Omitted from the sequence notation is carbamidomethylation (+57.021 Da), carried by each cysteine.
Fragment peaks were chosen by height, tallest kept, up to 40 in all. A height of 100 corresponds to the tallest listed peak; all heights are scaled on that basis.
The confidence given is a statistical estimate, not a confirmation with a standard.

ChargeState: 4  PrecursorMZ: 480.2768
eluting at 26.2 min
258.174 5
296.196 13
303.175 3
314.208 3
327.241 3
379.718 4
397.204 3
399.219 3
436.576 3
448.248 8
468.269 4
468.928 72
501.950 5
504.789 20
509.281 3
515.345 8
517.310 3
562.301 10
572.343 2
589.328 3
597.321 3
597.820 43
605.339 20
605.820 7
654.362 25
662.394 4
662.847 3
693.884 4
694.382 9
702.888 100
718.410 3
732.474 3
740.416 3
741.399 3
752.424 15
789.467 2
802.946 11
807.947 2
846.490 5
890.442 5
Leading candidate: TVITVPLADIHGADALRR - 99%
Calculated monoisotopic mass: 1917.0796 Da
Error: -0.8 ppm
Explained intensity: 81%
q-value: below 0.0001
Protein's organism: Myxococcus xanthus
Order taken from the database: T1-I3, G12-D14, A15-R18
Peak labels:
258.174 5 y4^2
296.196 13 b3-H2O
303.175 3 ?
314.208 3 b3
327.241 3 ?
379.718 4 y7^2
397.204 3 ?
399.219 3 ?
436.576 3 y12^3
448.248 8 y8^2
468.269 4 ?
468.928 72 y13^3
501.950 5 y14^3
504.789 20 y9^2
509.281 3 ?
515.345 8 y4
517.310 3 ?
562.301 10 y10^2
572.343 2 ?
589.328 3 ?
597.321 3 ?
597.820 43 y11^2
605.339 20 ?
605.820 7 ?
654.362 25 y12^2
662.394 4 ?
662.847 3 ?
693.884 4 y13-H2O^2
694.382 9 y13-NH3^2
702.888 100 y13^2
718.410 3 ?
732.474 3 ?
740.416 3 y7-H2O
741.399 3 y7-NH3
752.424 15 y14^2
789.467 2 ?
802.946 11 y15^2
807.947 2 ?
846.490 5 ?
890.442 5 ?

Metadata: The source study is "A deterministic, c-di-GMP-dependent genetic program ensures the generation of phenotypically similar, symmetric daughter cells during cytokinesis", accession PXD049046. The sample derives from Myxococcus xanthus. Recorded for this sample: material: cells; treatment: biotin 100 µM and cephalexin 35 µg/ml; time: 4 h; medium: 1% CTT liquid medium; extract: streptavidin enrichment of biotinylated proteins, on-bead tryptic digest. enzyme=trypsin. Instrument = Orbitrap Exploris 480; fragmentation = HCD.